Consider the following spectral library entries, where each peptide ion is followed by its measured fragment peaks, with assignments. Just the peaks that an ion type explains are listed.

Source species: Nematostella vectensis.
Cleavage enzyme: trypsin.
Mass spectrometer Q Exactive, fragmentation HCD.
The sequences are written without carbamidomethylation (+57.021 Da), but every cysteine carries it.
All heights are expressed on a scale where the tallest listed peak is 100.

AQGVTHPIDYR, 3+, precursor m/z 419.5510
101.071;3 <imm. Q>
110.072;62 <imm. H>
129.102;43 <int. GV-CO>
136.076;7 <imm. Y>
157.097;3 <int. GV>
175.119;18 <y1>
183.076;26 <b2-NH3>
200.103;19 <b2>
239.114;13 <b3-H2O>
332.177;13 <y5++>
338.182;100 <y2>
391.699;3 <y6-H2O++>
395.205;13 <int. GVTH>
400.705;9 <y6++>
451.228;8 <y7++>
453.210;10 <y3>
529.276;20 <y9++>
566.293;3 <y4>
584.791;12 <y10-NH3++>
663.345;60 <y5>
Confidence in the match: 0.99